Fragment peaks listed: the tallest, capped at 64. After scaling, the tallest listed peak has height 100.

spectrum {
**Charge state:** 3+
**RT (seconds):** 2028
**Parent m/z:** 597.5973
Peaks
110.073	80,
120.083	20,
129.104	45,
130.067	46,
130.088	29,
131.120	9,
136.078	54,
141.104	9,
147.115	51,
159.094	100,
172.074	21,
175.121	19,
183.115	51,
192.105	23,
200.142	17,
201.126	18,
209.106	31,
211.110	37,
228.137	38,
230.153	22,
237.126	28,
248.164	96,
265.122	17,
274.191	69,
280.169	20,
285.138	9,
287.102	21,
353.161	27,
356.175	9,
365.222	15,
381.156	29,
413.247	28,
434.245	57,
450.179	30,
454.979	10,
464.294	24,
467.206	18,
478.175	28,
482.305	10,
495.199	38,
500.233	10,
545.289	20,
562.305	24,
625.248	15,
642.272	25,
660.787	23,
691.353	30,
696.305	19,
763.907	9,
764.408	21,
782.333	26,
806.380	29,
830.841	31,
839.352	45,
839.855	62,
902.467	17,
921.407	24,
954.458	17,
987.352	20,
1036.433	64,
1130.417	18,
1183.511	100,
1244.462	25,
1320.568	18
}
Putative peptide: INGDAHFDDDEQWTK (confidence 0.99)
Formula: C77H107N21O29 | Calculated monoisotopic mass: 1789.7544 Da | Intensity explained: 61% | Cleavages seen: 13 of 14 | Source protein: Stromelysin-1 (MMP3, P08254) | Protein's organism: Homo sapiens | Order not fixed by the main ion series: G3-D4
Matched peaks: y1 147.115, y2 248.164, y3 434.245, y4 562.305, y5 691.353, y6 806.380, y7 921.407, y8 1036.433, y9 1183.511, y10 1320.568, y10^2 660.787, y11^2 696.305, y13^2 782.333, y14^2 839.352, b2 228.137, y1-H2O 129.104, y1-NH3 130.088, y2-H2O 230.153, y14-NH3^2 830.841, b2-NH3 211.110, a2 200.142, int(NG) 172.074, int(AH) 209.106, int(HF) 285.138, int(NGD) 287.102, int(AHF) 356.175, int(GDAH) 381.156, imm H 110.073, imm F 120.083, imm W 159.094, y14^2+i 839.855

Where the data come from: The biological source of the sample is Homo sapiens. Fragmentation type: HCD.